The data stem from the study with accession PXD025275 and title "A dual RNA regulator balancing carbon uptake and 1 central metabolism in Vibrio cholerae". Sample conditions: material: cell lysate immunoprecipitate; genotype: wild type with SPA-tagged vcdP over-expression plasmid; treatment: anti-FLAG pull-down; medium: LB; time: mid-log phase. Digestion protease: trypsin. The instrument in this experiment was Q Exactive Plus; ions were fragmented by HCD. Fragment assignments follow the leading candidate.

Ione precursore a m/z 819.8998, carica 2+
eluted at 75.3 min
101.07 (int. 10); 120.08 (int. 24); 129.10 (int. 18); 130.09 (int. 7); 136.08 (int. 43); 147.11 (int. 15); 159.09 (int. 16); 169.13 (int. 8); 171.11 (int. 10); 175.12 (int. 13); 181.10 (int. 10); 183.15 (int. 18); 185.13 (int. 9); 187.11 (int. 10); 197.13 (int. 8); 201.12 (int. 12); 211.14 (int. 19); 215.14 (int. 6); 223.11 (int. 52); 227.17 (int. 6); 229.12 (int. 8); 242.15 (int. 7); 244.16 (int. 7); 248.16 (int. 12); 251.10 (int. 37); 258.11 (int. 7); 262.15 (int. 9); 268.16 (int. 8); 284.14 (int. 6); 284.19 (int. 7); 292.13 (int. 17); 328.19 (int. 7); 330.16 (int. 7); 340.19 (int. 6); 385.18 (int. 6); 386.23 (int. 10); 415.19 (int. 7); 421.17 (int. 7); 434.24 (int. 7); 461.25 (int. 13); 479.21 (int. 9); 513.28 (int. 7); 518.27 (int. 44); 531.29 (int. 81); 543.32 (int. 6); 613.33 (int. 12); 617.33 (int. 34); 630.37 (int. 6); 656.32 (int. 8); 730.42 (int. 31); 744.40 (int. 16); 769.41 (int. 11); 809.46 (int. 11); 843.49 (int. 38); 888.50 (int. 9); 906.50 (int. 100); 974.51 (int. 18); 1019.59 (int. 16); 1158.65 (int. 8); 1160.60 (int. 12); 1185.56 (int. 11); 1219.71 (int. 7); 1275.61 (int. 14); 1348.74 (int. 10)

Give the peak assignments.
129.10 [y1-H2O]; 130.09 [y1-NH3]; 136.08 [Y immonium]; 147.11 [y1]; 159.09 [W immonium]; 223.11 [a2]; 248.16 [y2]; 251.10 [b2]; 415.19 [internal IDW]; 434.24 [y3]; 479.21 [b4]; 513.28 [y4-H2O]; 531.29 [y4]; 613.33 [y5-NH3]; 744.40 [y6]; 974.51 [y8]; 1160.60 [y9]; 1275.61 [y10]

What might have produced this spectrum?
SYIDWMVNVPWTK
Confidence: 99%